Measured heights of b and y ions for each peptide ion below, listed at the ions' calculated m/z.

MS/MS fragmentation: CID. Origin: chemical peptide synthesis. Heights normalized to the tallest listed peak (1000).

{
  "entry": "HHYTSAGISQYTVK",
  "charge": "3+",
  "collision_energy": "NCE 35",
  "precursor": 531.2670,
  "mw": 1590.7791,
  "peak_mz": [174.118, 246.181, 270.122, 275.125, 313.638, 319.679, 347.229, 349.156, 363.195, 377.667, 434.209, 438.188, 448.248, 477.725, 483.766, 510.292, 539.236, 541.754, 577.806, 623.286, 626.268, 638.351, 659.338, 673.810, 697.305, 725.383, 727.867, 754.327, 838.467, 867.411, 895.488, 954.443, 966.525, 1053.557, 1082.501],
  "y": [1, 31, 18, 20, 18, 6, 61, 80, 199, 266, 803, 12, 123, 179, 65, 137, 17, 5, 4, 127, 48, 180, 11, 138, 131, 1000, 5, 404, 56, 105, 116, 5, 8, 3, 2],
  "ion": ["y3++", "y2+", "b4++", "b2+", "b5++", "y5++", "y3+", "b6++", "y6++", "b7++", "b8++", "b3+", "y8++", "b9++", "y9++", "y4+", "b4+", "b10++", "y11++", "b11++", "b5+", "y5+", "y12++", "b12++", "b6+", "y6+", "y13++", "b7+", "y7+", "b8+", "y8+", "b9+", "y9+", "y10+", "b10+"]
}

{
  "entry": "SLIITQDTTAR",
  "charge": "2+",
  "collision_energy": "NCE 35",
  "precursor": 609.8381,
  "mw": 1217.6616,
  "peak_mz": [175.119, 201.123, 246.156, 314.207, 346.172, 347.204, 427.292, 448.251, 453.238, 509.780, 528.339, 563.278, 566.322, 656.398, 691.337, 771.425, 792.385, 872.472, 905.469, 973.520, 1018.553, 1044.557],
  "y": [21, 147, 55, 560, 9, 138, 401, 78, 56, 611, 170, 295, 49, 140, 342, 111, 1000, 95, 905, 53, 193, 58],
  "ion": ["y1+", "b2+", "y2+", "b3+", "y6++", "y3+", "b4+", "y4+", "y8++", "y9++", "b5+", "y5+", "y10++", "b6+", "y6+", "b7+", "y7+", "b8+", "y8+", "b9+", "y9+", "b10+"]
}

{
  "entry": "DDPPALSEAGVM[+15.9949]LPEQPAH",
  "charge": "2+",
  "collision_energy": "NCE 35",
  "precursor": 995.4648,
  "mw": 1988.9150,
  "peak_mz": [324.167, 328.114, 425.167, 452.225, 496.204, 519.258, 581.268, 583.287, 609.288, 678.321, 691.324, 696.320, 783.385, 791.405, 825.362, 831.911, 880.438, 896.400, 937.951, 938.440, 953.421, 1037.508, 1052.490, 1094.530, 1165.567, 1199.525, 1294.610, 1312.609, 1381.642, 1409.662, 1494.726, 1538.704, 1565.763, 1662.816, 1666.763, 1759.868, 1763.816, 1834.853],
  "y": [40, 6, 3, 16, 22, 4, 16, 8, 106, 336, 2, 50, 21, 133, 86, 28, 1000, 149, 135, 309, 230, 74, 160, 184, 150, 106, 120, 271, 189, 4, 25, 24, 3, 9, 64, 1, 2, 13],
  "ion": ["y3+", "b3+", "b4+", "y4+", "b5+", "y9++", "y5+", "y11++", "b6+", "y6+", "y13++", "b7+", "y15++", "y7+", "b8+", "y16++", "y17++", "b9+", "y18++", "y8+", "b10+", "y9+", "b11+", "y10+", "y11+", "b12+", "y12+", "b13+", "y13+", "b14+", "y14+", "b15+", "y15+", "y16+", "b16+", "y17+", "b17+", "b18+"]
}

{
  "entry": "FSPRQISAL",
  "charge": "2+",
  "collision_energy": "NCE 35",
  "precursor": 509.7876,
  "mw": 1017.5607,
  "peak_mz": [203.139, 235.108, 290.171, 308.664, 332.160, 344.211, 365.206, 392.737, 403.255, 408.722, 436.253, 444.240, 488.262, 531.314, 616.320, 687.415, 729.404, 784.468, 816.436, 871.500, 887.473],
  "y": [113, 213, 106, 4, 3, 2, 25, 1000, 21, 63, 148, 560, 42, 19, 33, 22, 359, 658, 226, 22, 139],
  "ion": ["y2+", "b2+", "y3+", "b5++", "b3+", "y6++", "b6++", "y7++", "y4+", "b7++", "y8++", "b8++", "b4+", "y5+", "b5+", "y6+", "b6+", "y7+", "b7+", "y8+", "b8+"]
}

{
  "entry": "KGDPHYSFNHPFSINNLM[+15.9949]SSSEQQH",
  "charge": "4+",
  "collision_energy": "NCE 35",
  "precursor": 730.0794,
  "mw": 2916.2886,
  "peak_mz": [206.601, 233.447, 268.135, 271.122, 284.135, 301.151, 311.480, 314.638, 358.154, 393.182, 395.181, 398.203, 401.670, 412.194, 466.717, 475.188, 476.555, 505.565, 523.738, 531.730, 535.262, 541.237, 543.260, 581.274, 588.751, 592.268, 619.289, 628.269, 640.794, 645.773, 656.983, 662.630, 698.326, 702.315, 705.995, 714.328, 715.301, 735.006, 745.831, 764.016, 785.358, 795.018, 802.333, 814.386, 819.365, 836.041, 840.705, 871.408, 873.056, 878.727, 911.398, 921.414, 928.429, 930.405, 932.426, 936.421, 949.368, 984.971, 993.442, 1046.469, 1058.489, 1062.452, 1066.976, 1102.005, 1110.492, 1145.521, 1176.495, 1183.528, 1260.553, 1280.581, 1290.538, 1309.080, 1317.588, 1366.593, 1403.622, 1427.649, 1490.654],
  "y": [1, 1, 5, 2, 13, 61, 2, 9, 12, 6, 23, 4, 36, 32, 82, 139, 21, 8, 29, 59, 5, 88, 15, 33, 17, 39, 164, 183, 14, 22, 506, 17, 59, 65, 774, 108, 435, 52, 12, 85, 26, 10, 417, 36, 6, 106, 11, 172, 119, 69, 23, 103, 1000, 75, 81, 11, 366, 535, 9, 10, 112, 6, 3, 12, 3, 14, 2, 11, 3, 3, 1, 3, 3, 1, 1, 1, 1],
  "ion": ["y3++", "b6+++", "b5++", "y4++", "y2+", "b3+", "b8+++", "y5++", "y6++", "b7++", "b10+++", "b4+", "y7++", "y3+", "b8++", "y8++", "b12+++", "b13+++", "b9++", "y9++", "b5+", "y4+", "b14+++", "b15+++", "y10++", "b10++", "b16+++", "y5+", "b11++", "y11++", "b17+++", "y17+++", "b6+", "y12++", "b18+++", "b12++", "y6+", "b19+++", "y13++", "b20+++", "b7+", "y20+++", "y7+", "b14++", "y14++", "b22+++", "y21+++", "b15++", "y22+++", "b23+++", "y23+++", "b24+++", "b16++", "y24+++", "b8+", "y16++", "y8+", "b17++", "y17++", "b9+", "b18++", "y9+", "y18++", "b19++", "y19++", "b20++", "y10+", "b10+", "y21++", "b11+", "y11+", "y22++", "b23++", "y23++", "y12+", "b12+", "y13+"]
}

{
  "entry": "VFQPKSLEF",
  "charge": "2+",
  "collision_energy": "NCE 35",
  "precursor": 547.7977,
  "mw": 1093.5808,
  "peak_mz": [166.086, 247.144, 295.129, 312.174, 344.195, 360.700, 375.203, 400.737, 408.213, 424.729, 465.258, 472.255, 495.245, 498.263, 600.350, 623.340, 687.382, 720.393, 800.466, 848.451, 929.509, 995.520],
  "y": [79, 219, 27, 1, 1, 2, 365, 5, 8, 186, 110, 6, 11, 78, 6, 12, 7, 1000, 101, 279, 280, 11],
  "ion": ["y1+", "b2+", "y2+", "y5++", "b6++", "y6++", "b3+", "b7++", "y3+", "y7++", "b8++", "b4+", "y4+", "y8++", "b5+", "y5+", "b6+", "y6+", "b7+", "y7+", "b8+", "y8+"]
}

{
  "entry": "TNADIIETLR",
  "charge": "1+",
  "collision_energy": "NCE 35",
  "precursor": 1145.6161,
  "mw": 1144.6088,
  "peak_mz": [389.251, 402.162, 515.246, 518.293, 628.330, 631.377, 744.461, 757.373, 858.420, 859.488, 930.525, 971.504, 1044.568],
  "y": [94, 21, 35, 19, 21, 43, 1000, 13, 15, 50, 40, 12, 34],
  "ion": ["y3+", "b4+", "b5+", "y4+", "b6+", "y5+", "y6+", "b7+", "b8+", "y7+", "y8+", "b9+", "y9+"]
}

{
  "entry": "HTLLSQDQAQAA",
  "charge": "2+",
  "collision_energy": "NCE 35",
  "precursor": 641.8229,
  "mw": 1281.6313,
  "peak_mz": [239.114, 289.151, 352.198, 360.188, 398.203, 462.233, 465.282, 488.246, 497.751, 561.781, 597.299, 603.273, 680.373, 731.332, 795.400, 818.364, 923.458, 931.448, 994.495, 1044.532, 1122.554],
  "y": [10, 18, 15, 20, 7, 6, 125, 21, 108, 252, 1000, 26, 40, 14, 27, 76, 71, 9, 57, 1, 78],
  "ion": ["b2+", "y3+", "b3+", "y4+", "b7++", "b8++", "b4+", "y5+", "b9++", "b10++", "b11++", "y6+", "b6+", "y7+", "b7+", "y8+", "b8+", "y9+", "b9+", "y10+", "b10+"]
}